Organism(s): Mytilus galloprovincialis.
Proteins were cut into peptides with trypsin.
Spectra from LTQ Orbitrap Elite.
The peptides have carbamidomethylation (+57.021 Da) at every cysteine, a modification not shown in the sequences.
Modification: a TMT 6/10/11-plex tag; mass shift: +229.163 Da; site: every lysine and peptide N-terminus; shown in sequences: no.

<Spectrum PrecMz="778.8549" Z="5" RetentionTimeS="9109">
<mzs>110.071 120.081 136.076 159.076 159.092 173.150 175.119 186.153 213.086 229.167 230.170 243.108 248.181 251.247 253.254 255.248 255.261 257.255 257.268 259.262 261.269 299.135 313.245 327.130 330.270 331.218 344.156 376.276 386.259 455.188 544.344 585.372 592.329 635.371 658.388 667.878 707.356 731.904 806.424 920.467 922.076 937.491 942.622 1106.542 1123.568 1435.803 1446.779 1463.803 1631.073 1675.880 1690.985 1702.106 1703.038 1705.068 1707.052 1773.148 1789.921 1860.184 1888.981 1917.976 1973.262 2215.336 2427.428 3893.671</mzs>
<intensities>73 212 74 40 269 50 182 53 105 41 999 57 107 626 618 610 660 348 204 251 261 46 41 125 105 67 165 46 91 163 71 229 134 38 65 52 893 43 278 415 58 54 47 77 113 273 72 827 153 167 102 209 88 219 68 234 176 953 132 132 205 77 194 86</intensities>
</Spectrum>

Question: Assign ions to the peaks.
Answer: 120.081 = immonium F, 159.076 = internal-SA, 159.092 = immonium W, 175.119 = y1, 213.086 = internal-PD, 230.170 = whole tag, 243.108 = internal-NQ, 327.130 = internal-PDN, 331.218 = b1, 455.188 = internal-PDNQ, 544.344 = internal-WK, 585.372 = y5, 592.329 = b3, 658.388 = internal-NWK, 707.356 = b4, 806.424 = b5, 920.467 = b6, 922.076 = y13-NH3++, 942.622 = y6, 1106.542 = b7, 1435.803 = a8, 1446.779 = b8-NH3, 1463.803 = b8, 1631.073 = y10, 1675.880 = b10, 1702.106 = y11, 1773.148 = y12, 1789.921 = b11, 1860.184 = y13, 1917.976 = b12, 1973.262 = y14, 2427.428 = y18

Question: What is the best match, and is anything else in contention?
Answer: TNFDVNWKPDNQISAAFALKKPLSLR (confidence 99%)

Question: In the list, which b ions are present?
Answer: b1, b3, b4, b5, b6, b7, b8, b10, b11 and b12.

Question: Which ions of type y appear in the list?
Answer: y1, y5, y6, y10, y11, y12, y13, y14 and y18.